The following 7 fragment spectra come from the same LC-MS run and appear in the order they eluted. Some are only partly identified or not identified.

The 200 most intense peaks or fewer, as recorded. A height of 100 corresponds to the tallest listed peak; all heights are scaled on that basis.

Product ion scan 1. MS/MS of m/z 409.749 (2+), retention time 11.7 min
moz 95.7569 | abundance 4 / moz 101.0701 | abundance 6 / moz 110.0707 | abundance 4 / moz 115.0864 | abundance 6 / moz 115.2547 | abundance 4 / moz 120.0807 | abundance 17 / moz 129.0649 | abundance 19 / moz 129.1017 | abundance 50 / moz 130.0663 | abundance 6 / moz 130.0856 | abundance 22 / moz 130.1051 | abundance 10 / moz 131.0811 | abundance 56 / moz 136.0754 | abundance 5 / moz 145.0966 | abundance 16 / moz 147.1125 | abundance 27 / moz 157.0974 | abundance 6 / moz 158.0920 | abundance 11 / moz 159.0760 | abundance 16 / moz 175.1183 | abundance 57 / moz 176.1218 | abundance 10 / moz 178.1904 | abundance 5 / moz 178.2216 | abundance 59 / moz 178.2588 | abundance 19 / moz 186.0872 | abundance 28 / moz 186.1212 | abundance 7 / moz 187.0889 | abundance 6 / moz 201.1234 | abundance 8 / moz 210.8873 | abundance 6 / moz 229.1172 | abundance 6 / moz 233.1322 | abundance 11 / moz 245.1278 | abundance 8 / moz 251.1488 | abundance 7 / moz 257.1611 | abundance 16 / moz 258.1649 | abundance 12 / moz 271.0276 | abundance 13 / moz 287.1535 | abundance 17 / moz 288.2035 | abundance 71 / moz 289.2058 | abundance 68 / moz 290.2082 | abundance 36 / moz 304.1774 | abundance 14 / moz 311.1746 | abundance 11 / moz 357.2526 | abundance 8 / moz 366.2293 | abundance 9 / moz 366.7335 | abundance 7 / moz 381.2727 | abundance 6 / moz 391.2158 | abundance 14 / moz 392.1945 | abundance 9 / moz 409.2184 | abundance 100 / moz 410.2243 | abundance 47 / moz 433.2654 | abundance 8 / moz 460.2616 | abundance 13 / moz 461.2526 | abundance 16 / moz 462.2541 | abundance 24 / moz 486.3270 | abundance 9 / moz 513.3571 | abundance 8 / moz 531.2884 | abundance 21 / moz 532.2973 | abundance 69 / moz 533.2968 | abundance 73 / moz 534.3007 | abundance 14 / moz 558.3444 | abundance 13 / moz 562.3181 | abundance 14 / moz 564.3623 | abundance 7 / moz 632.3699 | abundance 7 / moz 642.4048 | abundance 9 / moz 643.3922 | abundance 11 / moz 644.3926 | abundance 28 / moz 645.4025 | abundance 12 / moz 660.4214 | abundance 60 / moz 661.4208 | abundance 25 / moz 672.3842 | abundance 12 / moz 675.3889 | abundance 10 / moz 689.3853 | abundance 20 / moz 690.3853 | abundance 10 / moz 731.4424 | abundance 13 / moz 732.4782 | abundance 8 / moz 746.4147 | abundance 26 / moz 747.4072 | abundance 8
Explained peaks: imm. F (120.0807), y1-H2O (129.1017), y1-NH3 (130.0856), y1-H2O isotope (130.1051), a2 (131.0811), y1 (147.1125), b2 (159.0760), y3 (357.2526), y6^2+ (366.2293), y6^2+ isotope (366.7335), b4 (462.2541), y4 (513.3571), y5-NH3 (643.3922), a6 (644.3926), y5 (660.4214), y5 isotope (661.4208), b6 (672.3842), y6 (731.4424)
Call: SAFRPLK
Match probability: 70%

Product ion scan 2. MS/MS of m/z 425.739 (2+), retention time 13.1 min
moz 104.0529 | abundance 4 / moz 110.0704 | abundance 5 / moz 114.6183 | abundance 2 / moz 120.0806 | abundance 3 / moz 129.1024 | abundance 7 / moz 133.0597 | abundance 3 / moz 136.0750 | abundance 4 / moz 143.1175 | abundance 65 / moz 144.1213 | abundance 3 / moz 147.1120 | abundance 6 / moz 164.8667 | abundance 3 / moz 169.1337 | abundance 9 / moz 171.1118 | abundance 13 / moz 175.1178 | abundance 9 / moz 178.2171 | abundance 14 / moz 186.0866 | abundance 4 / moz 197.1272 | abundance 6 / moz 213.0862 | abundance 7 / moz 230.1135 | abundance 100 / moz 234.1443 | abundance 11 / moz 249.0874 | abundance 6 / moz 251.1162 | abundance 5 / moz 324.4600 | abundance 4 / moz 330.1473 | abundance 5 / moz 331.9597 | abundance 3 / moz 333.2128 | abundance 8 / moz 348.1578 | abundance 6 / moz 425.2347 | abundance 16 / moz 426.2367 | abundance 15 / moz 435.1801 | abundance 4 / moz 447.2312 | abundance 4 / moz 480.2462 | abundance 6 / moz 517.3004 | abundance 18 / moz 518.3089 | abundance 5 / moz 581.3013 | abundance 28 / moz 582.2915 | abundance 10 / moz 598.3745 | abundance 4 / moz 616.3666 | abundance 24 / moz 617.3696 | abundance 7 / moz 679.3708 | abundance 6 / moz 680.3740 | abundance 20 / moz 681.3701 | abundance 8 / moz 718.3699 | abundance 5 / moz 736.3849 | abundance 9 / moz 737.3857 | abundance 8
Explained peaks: imm. M (104.0529), y1-H2O (129.1024), a2 (143.1175), a2 isotope (144.1213), y1 (147.1120), b2 (171.1118), y2 (234.1443), int VTM(ox)-H2O (330.1473), y3 (333.2128), int VTM(ox) (348.1578), y4 (480.2462), y5-CH4SO (517.3004), y5-CH4SO isotope (518.3089), y5 (581.3013), y6-CH4SO (616.3666), y6-CH4SO isotope (617.3696), y6 (680.3740)
Call: GLVTM(ox)VSK
Match probability: 95%
Backbone bonds with an ion: 6 of 7

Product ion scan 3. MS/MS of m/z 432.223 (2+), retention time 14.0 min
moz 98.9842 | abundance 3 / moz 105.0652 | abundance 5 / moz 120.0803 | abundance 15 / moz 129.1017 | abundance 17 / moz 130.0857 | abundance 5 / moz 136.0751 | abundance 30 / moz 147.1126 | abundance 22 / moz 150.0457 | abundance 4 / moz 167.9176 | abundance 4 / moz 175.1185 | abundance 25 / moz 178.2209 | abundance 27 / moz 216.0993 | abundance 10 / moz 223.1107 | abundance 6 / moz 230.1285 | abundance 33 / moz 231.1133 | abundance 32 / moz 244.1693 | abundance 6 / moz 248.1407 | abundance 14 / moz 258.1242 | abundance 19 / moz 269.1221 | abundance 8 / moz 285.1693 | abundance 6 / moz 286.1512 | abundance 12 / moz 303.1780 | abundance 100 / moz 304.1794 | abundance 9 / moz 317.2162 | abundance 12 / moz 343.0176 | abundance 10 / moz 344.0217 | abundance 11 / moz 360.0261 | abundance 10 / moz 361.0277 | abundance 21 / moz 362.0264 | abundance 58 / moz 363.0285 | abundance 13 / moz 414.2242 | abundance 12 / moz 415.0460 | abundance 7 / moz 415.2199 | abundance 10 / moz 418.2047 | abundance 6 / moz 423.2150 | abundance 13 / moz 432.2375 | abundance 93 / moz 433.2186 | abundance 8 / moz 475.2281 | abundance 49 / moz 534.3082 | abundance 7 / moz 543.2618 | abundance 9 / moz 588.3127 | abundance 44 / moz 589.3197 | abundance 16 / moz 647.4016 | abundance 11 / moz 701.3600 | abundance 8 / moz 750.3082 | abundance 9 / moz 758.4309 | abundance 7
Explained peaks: imm. F (120.0803), y1 (175.1185), a2 (248.1407), b2-H2O (258.1242), y2-H2O (285.1693), y2-NH3 (286.1512), y2 (303.1780), y2 isotope (304.1794), y3 (418.2047), prec-H2O^2+ (423.2150), y4 (475.2281), b5-H2O (543.2618), y5 (588.3127), y5 isotope (589.3197)
Call: QFLGDQR
Match probability: 95%
Backbone bonds with an ion: 5 of 6

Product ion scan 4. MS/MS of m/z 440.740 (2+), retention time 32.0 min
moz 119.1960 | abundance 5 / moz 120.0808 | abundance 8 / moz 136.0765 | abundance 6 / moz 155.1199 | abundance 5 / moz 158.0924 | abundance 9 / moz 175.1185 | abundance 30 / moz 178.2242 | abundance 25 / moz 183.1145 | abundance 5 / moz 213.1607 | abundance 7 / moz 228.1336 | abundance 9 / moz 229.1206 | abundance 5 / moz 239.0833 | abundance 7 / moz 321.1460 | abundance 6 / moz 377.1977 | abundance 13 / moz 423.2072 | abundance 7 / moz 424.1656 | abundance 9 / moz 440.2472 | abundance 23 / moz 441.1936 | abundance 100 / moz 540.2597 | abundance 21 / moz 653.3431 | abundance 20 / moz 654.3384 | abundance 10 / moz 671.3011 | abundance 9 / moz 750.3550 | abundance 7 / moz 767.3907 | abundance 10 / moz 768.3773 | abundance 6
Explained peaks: imm. Y (136.0765), y1-NH3 (158.0924), y1 (175.1185), b2 (228.1336), y3 (377.1977), y4 (540.2597), y5 (653.3431), y6-NH3 (750.3550), y6 (767.3907)
Call: LNLYAMR
Match probability: 95%
Backbone bonds with an ion: 5 of 6

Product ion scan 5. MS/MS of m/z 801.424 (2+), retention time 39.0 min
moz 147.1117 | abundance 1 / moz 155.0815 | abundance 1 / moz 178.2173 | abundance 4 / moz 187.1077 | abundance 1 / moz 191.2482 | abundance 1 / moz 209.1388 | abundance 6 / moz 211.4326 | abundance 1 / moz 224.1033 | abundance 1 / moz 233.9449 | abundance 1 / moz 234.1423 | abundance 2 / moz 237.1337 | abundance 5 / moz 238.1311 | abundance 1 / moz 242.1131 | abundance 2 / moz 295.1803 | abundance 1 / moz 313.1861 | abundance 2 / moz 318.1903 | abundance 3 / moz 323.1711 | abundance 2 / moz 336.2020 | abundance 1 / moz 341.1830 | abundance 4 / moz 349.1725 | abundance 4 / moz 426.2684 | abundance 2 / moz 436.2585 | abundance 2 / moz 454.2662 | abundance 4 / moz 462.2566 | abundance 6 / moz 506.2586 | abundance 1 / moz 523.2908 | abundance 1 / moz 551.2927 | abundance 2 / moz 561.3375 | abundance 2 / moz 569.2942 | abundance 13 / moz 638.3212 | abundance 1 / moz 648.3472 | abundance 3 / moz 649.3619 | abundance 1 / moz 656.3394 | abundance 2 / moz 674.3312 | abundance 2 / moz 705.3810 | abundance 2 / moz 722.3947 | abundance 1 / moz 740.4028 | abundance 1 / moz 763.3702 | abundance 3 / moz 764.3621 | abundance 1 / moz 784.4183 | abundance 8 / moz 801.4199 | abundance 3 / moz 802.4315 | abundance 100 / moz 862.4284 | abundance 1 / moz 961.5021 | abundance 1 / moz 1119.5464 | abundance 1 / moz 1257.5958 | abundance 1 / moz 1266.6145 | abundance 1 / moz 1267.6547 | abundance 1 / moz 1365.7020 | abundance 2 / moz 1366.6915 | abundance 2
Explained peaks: no ion series assigned
Call: unassigned

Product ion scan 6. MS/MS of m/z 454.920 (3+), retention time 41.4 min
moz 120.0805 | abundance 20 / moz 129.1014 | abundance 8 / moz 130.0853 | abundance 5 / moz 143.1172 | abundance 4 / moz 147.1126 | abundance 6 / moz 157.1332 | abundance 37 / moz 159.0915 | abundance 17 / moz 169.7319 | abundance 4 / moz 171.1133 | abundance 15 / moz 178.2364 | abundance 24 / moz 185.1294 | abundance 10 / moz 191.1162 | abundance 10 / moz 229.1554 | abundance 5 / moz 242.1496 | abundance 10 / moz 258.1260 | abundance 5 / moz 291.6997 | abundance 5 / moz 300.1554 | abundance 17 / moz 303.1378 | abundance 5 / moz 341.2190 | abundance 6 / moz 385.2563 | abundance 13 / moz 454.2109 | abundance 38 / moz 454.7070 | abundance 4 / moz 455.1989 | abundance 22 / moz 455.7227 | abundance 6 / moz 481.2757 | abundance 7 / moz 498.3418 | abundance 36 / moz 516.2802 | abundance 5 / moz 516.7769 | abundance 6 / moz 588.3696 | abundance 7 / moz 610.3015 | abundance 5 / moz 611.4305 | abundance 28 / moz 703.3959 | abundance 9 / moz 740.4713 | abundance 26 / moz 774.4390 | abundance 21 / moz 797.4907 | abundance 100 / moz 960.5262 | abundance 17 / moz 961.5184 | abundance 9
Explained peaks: imm. F (120.0805), y1-H2O (129.1014), y1-NH3 (130.0853), y1 (147.1126), a2 (157.1332), imm. W (159.0915), b2 (185.1294), y9^2+ (516.2802), y9^2+ isotope (516.7769), y5 (588.3696), y6 (703.3959), y7 (774.4390), y8 (960.5262)
Call: ALFAWADKEALK
Match probability: 99%
Backbone bonds with an ion: 7 of 11

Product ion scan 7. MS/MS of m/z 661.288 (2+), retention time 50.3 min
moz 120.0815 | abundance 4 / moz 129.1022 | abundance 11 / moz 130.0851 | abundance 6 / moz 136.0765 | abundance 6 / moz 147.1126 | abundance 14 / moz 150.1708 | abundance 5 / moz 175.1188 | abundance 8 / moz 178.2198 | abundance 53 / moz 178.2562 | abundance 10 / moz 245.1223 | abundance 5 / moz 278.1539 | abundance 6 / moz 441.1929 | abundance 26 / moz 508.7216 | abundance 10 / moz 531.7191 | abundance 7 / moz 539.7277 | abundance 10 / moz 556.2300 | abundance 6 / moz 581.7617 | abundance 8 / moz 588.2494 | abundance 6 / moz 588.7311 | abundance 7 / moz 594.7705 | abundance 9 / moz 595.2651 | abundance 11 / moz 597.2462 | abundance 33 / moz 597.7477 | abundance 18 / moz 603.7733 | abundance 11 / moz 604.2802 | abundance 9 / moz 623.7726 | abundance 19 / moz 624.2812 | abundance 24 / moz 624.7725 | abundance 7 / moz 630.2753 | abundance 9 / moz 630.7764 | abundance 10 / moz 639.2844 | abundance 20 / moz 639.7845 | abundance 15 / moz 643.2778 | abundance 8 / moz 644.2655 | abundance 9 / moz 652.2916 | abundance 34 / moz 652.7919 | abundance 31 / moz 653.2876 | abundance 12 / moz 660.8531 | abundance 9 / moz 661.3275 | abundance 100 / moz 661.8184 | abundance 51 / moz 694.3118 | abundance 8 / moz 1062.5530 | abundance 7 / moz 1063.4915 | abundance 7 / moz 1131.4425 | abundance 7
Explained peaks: no ion series assigned
Call: unknown

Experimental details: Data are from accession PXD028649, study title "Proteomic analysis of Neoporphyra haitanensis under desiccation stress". The sample was sourced from Pyropia haitanensis. Recorded for this sample: material: thalli; treatment: desiccation to 5% relative water content. The protease here was trypsin. MS instrument: Orbitrap Fusion Lumos | fragmentation: HCD.